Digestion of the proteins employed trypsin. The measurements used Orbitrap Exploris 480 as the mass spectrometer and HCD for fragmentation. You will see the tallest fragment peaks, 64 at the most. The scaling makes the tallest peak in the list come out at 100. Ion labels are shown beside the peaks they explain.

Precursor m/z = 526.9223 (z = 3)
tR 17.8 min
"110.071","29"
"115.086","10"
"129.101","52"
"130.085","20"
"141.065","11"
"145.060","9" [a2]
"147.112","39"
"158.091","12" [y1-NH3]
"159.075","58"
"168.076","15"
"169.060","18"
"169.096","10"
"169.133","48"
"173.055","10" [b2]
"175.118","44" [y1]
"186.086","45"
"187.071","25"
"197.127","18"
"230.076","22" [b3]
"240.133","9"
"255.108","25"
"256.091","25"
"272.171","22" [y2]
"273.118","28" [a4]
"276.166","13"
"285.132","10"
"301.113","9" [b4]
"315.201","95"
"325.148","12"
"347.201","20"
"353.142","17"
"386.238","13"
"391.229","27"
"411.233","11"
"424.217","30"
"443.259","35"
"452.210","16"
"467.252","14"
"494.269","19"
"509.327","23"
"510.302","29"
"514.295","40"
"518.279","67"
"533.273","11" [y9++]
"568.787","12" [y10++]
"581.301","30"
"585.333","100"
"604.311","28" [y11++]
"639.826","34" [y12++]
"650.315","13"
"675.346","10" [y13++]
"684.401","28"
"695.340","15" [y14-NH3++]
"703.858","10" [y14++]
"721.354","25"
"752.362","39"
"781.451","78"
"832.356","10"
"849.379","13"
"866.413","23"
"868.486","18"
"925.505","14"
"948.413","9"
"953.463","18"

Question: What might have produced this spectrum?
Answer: DGGAAAAGPRPEQEPR
ID confidence: almost certain, 99%
Likely also present: DANGNSFATR, 2+, precursor 526.74. Ions: b2 187.071, y2 276.166, y3 347.201, y4 494.269, y5 581.301, y7 752.362, y8 866.413